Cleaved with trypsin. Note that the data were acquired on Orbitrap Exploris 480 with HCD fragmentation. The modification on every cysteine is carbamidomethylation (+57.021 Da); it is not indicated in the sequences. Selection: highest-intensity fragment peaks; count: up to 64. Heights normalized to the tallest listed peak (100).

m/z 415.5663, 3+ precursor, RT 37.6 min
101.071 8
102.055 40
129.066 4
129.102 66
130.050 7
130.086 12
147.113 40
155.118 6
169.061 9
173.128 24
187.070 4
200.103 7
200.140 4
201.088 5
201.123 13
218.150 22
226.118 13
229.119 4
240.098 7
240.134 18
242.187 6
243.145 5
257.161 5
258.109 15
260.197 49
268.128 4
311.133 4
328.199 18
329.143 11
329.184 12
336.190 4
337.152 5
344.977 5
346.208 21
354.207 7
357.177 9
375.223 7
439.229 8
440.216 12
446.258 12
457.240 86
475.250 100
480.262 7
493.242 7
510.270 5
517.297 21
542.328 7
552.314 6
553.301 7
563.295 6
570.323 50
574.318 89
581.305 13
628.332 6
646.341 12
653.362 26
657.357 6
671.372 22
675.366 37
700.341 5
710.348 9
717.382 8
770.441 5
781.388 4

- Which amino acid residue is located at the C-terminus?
  Lysine, i.e. K.

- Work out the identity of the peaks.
  147.113 y1 | 218.150 y2 | 346.208 y3 | 475.250 y4 | 574.318 y5 | 675.366 y6 | 257.161 b2 | 328.199 b3 | 457.240 b4 | 570.323 b5 | 671.372 b6 | 336.190 b6++ | 770.441 b7 | 129.102 y1-H2O | 130.086 y1-NH3 | 200.140 y2-H2O | 201.123 y2-NH3 | 329.184 y3-NH3 | 657.357 y6-H2O | 240.134 b2-NH3 | 439.229 b4-H2O | 440.216 b4-NH3 | 552.314 b5-H2O | 553.301 b5-NH3 | 653.362 b6-H2O | 542.328 a5 | 200.103 internal QA | 201.088 internal AE | 229.119 internal VE | 240.098 internal EQ-H2O | 258.109 internal EQ | 311.133 internal QAE-H2O | 329.143 internal QAE | 357.177 internal VEQ | 101.071 immonium Q | 102.055 immonium E

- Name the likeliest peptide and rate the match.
  KQAELTVEQAK [99%]
Further peaks fit a co-eluting peptide: EGVNKAEAADIK/3 at m/z 415.55, with 187.070 b2 | 260.197 y2 | 375.223 y3 | 446.258 y4 | 517.297 y5 | 646.341 y6 | 717.382 y7